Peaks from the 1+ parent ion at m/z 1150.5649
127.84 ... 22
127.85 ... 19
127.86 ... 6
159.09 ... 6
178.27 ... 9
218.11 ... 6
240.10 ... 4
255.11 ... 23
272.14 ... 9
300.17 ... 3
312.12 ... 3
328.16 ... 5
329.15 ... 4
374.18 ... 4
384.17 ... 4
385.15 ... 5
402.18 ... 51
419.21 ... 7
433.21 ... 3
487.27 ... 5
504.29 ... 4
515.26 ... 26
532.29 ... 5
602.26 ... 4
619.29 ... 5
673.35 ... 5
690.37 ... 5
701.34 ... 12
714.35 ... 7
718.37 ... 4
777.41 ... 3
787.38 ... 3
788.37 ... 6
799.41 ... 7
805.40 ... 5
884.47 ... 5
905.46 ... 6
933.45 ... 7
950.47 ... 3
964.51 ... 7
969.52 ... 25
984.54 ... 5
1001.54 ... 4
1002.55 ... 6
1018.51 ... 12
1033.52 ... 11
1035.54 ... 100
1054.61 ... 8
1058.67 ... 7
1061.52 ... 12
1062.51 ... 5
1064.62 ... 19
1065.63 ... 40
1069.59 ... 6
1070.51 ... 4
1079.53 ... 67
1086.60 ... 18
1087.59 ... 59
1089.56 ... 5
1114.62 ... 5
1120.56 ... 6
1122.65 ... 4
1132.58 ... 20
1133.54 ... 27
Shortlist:
#1 DRFLWSQQA [firm, 99%]
Modified residues: none
Mass error: +0.8 ppm
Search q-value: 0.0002
Protein match: BLOC-2 complex member HPS5 (HPS5, Q9UPZ3)
Residues whose order the peaks leave open: none
Peaks accounted for: 1035.54 y8; 402.18 int(WSQ); 1133.54 p-NH3; 515.26 b4-NH3; 701.34 b5-NH3; 1061.52 b8; 1018.51 y8-NH3; 1033.52 a8; 272.14 b2; 419.21 b3; 933.45 b7; 714.35 y6-H2O; 159.09 Imm-W; 788.37 b6-NH3; 218.11 y2; 905.46 a7; 328.16 y3-H2O; 619.29 y5; 690.37 a5; 805.40 b6; 532.29 b4; 504.29 a4; 384.17 int(WSQ-H2O); 602.26 y5-NH3; 718.37 b5; 777.41 a6; 433.21 y4

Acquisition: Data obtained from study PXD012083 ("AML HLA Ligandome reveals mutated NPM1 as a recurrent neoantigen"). This sample is of Homo sapiens origin. Experimental condition: clinical group: acute myeloid leukemia; extract: HLA-bound peptides (immunoprecipitation). Protease digestion: not performed. Peptides were fragmented with HCD.